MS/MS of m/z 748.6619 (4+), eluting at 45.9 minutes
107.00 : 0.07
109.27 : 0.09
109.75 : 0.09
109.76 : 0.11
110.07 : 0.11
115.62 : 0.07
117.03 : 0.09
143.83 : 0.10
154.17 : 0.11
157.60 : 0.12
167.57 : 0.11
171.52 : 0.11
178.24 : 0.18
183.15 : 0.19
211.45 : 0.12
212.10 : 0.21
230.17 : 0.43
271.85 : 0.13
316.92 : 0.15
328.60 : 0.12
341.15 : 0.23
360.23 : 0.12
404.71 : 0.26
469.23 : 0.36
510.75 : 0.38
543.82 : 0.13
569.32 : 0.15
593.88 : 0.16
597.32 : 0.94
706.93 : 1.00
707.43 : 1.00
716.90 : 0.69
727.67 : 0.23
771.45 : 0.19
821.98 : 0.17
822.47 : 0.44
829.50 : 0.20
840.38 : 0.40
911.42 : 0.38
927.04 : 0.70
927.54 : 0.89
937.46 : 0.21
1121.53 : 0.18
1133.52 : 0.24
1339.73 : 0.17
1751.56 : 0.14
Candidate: [+229.1629]-HTEPNETTPLTEPEK[+229.1629]GPVEAK[+229.1629]
Certainty: 90%
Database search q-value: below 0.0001
Order not fixed by the main ion series: H1-E3, P4-N5, P9-L10, P13-E14, G16-K21
Fragment annotation: [(110.07, "immonium H"), (230.17, "tag ion"), (341.15, "internal EPN"), (404.71, "b5^2"), (469.23, "b6^2"), (510.75, "b7-H2O^2"), (569.32, "a3"), (593.88, "y7^2"), (597.32, "b3"), (706.93, "y9^2"), (707.43, "y9^2 M+1"), (771.45, "y10^2"), (821.98, "y11^2"), (829.50, "y6"), (927.04, "y13^2"), (927.54, "y13^2 M+1"), (937.46, "b6")]

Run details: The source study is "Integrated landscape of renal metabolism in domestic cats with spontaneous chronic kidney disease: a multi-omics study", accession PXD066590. Taxon: Felis catus. Sample conditions: material: kidney cortex. enzyme=trypsin. Instrument for these spectra: Orbitrap Fusion Lumos.